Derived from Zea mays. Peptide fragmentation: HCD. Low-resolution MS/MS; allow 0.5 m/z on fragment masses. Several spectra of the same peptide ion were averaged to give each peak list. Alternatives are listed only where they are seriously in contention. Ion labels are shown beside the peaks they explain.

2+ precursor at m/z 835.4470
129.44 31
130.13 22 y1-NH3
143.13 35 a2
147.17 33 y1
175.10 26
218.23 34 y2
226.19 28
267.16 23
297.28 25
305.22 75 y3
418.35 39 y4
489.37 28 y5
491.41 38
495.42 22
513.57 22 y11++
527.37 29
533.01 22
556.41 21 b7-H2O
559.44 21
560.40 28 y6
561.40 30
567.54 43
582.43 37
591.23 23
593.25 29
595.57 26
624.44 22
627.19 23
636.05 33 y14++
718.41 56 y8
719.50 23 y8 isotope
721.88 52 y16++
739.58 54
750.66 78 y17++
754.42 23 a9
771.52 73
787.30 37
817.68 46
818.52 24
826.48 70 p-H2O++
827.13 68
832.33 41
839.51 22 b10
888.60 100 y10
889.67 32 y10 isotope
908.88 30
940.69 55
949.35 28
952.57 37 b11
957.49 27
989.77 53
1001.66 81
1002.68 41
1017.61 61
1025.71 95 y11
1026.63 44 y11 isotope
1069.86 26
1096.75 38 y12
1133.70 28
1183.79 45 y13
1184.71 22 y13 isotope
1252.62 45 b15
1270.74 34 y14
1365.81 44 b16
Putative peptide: GIGTASSAHGLGTAALSAK, probability 0.99
Chemical formula: C70H120N22O25; Order not shown by the fragments: G1-I2, T4-A5, G12-T13